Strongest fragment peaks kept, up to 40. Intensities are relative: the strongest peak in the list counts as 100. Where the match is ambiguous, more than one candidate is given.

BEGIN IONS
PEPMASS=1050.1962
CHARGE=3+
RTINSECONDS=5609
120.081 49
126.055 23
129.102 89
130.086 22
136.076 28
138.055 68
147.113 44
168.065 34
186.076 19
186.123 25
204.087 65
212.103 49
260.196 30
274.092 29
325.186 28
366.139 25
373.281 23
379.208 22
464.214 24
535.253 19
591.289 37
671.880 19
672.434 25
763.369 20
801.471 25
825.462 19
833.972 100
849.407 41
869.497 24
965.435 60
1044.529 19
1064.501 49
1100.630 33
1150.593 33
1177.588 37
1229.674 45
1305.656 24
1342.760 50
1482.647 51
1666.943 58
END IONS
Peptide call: YGKDATNVGDEGGFAPNILENK(+57.02)EGLELLK
Estimated confidence: very low, 35%
Alternatives: another sequence or form (moderate, 65%)
Precursor neutral mass: 3147.567 Da
Fragment annotation: 120.081 is imm(F), 129.102 is y1-H2O, 130.086 is y1-NH3, 136.076 is imm(Y), 147.113 is y1, 186.123 is int. GK, 212.103 is int. PN, 260.196 is y2, 325.186 is int. PNI, 373.281 is y3, 464.214 is b4, 535.253 is b5, 671.880 is y11(2+), 672.434 is y6, 801.471 is y7, 825.462 is y14-NH3(2+), 833.972 is y14(2+), 849.407 is b8, 869.497 is y15(2+), 1044.529 is parent-NH3(3+), 1100.630 is y9, 1150.593 is y21(2+), 1229.674 is y10, 1342.760 is y11, 1482.647 is b15, 1666.943 is y14

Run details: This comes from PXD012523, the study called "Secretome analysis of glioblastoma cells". The sample under study is from Homo sapiens. Sample details: strain: LN308 glioblastoma cell line; material: conditioned medium (secretome); medium: serum-free DMEM; extract: ethanol-precipitated proteins, tryptic digest. The protease used was trypsin. Recorded with HCD fragmentation (instrument: Q Exactive).